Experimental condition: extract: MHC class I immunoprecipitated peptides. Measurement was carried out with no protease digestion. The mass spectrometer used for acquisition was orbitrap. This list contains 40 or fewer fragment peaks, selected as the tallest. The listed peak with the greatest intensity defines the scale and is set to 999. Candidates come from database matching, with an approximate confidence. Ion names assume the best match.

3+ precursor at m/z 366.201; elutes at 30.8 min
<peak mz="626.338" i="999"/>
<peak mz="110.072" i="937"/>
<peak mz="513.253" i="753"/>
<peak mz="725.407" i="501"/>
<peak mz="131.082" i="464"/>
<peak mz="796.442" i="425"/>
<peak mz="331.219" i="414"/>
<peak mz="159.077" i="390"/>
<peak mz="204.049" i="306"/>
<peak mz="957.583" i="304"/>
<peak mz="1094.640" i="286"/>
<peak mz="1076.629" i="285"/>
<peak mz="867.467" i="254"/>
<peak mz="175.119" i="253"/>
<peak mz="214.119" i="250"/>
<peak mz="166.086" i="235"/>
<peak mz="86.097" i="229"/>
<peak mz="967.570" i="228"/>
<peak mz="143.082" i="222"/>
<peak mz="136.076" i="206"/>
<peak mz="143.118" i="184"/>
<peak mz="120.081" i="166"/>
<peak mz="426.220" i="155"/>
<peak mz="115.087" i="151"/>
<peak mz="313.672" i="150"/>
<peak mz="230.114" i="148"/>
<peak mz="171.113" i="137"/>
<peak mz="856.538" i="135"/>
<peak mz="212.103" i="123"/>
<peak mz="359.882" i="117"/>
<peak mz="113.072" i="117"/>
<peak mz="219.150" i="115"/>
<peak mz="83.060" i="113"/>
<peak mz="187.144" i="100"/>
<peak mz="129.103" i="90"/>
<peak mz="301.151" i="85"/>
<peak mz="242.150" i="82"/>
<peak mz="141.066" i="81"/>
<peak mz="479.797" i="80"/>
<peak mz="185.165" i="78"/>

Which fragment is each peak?
| m/z | ion |
|---|---|
| 86.097 | Imm-L/I |
| 110.072 | Imm-H |
| 115.087 | internal AA-CO |
| 131.082 | a2 |
| 141.066 | b2-H2O |
| 143.082 | internal AA |
| 143.118 | internal AV-CO |
| 159.077 | b2 |
| 171.113 | internal AV |
| 175.119 | y1 |
| 212.103 | b3-H2O |
| 214.119 | internal AAA |
| 230.114 | b3 |
| 242.150 | internal AAV |
| 301.151 | b4 |
| 313.672 | y5^2+ |
| 426.220 | y3 |
| 513.253 | y4 |
| 626.338 | y5 |
| 725.407 | y6 |
| 796.442 | y7 |

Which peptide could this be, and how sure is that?
ASAAAVLSHNR [0.99]

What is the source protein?
Dolichyl-diphosphooligosaccharide--protein glycosyltransferase subunit 2 (RPN2, P04844), residues 256 to 266.

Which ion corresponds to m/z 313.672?
mz=313.672; ion=y5^2+; description=the last 5 residues (LSHNR), charge 2+

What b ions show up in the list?
b2, b3 and b4.

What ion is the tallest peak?
That's y5 at m/z 626.338, in other words the last 5 residues (LSHNR), charge 1+.